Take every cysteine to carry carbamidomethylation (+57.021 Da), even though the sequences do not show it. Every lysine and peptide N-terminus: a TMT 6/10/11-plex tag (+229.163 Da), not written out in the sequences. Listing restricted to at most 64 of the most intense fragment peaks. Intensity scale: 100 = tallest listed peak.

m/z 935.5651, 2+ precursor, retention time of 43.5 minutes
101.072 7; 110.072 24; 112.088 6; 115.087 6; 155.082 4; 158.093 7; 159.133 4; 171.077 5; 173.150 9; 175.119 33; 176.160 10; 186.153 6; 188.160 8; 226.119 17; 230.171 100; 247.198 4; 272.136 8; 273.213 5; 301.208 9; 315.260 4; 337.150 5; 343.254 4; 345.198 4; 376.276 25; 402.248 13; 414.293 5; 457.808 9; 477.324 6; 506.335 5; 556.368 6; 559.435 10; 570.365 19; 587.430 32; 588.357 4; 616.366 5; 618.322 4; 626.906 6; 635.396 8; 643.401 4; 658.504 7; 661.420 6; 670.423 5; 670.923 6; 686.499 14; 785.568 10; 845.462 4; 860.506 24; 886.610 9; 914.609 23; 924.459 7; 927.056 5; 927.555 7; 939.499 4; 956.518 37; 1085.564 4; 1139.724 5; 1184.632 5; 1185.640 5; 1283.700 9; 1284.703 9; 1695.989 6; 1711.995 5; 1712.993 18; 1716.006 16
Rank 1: KVVEPQISELNR
Estimated probability: 0.99
Mods: only the fixed ones | Calculated monoisotopic mass: 1869.1089 Da | Explained intensity: 59% | Backbone bonds with an ion: 9 of 11 | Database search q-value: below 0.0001 | Source protein: Dystrophin (Dmd, P11531) | Taxon: Mus musculus | Neutral mass: 1869.116 Da | Residues the ladder does not order: P5-Q6, L10-N11
Assignments: immonium Q = 101.072, immonium R-NH3 = 112.088, y1-NH3 = 158.093, y1 = 175.119, tag ion = 230.171, y2-NH3 = 272.136, y3 = 402.248, a1 = 559.435, b6 2+ = 570.365, b1 = 587.430, y5 = 618.322, b7 2+ = 626.906, a2 = 658.504, b8-H2O 2+ = 661.420, b8 2+ = 670.423, b8 2+ 13C = 670.923, b2 = 686.499, b3 = 785.568, a4 = 886.610, b4 = 914.609, p-NH3 2+ = 927.056, p-NH3 2+ 13C = 927.555, y8-NH3 = 939.499, y8 = 956.518, y9 = 1085.564, b6 = 1139.724, y10 = 1184.632, y10 13C = 1185.640, y11 = 1283.700, y11 13C = 1284.703

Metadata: Sample from Mus musculus. Sample conditions: material: skeletal muscle. Proteins were digested with trypsin. Recorded on Q Exactive HF.